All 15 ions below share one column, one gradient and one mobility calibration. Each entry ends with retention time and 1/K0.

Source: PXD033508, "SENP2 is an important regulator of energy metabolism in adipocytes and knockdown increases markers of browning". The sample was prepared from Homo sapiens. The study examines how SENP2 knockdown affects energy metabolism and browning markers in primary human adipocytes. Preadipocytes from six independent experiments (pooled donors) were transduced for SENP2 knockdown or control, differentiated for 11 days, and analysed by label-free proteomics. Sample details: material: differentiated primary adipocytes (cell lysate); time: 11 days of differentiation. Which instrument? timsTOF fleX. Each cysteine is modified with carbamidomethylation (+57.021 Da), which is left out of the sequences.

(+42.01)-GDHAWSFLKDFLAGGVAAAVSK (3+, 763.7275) RT 80.1 min; 1/K0 = 0.884
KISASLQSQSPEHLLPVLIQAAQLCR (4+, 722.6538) RT 67.1 min; 1/K0 = 0.933
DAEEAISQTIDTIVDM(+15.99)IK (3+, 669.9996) RT 80.9 min; 1/K0 = 0.871
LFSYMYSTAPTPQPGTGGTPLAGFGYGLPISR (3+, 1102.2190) RT 76.7 min; 1/K0 = 1.049
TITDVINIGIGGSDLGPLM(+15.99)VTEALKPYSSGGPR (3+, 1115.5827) RT 76.4 min; 1/K0 = 1.043
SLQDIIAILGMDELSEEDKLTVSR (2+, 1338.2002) RT 80.0 min; 1/K0 = 1.458
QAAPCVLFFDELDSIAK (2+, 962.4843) RT 79.9 min; 1/K0 = 1.157
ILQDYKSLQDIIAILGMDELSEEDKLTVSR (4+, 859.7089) RT 79.8 min; 1/K0 = 1.046
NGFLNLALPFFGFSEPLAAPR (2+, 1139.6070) RT 80.7 min; 1/K0 = 1.226
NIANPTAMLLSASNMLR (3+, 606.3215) RT 78.4 min; 1/K0 = 0.925
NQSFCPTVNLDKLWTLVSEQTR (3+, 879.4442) RT 79.1 min; 1/K0 = 0.955
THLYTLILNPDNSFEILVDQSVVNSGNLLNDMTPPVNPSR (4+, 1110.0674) RT 80.1 min; 1/K0 = 1.017
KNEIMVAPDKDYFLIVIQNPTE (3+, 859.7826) RT 63.9 min; 1/K0 = 0.933
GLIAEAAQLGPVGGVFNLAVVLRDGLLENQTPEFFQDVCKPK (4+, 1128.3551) RT 80.4 min; 1/K0 = 1.202
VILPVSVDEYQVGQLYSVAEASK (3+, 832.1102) RT 69.7 min; 1/K0 = 1.031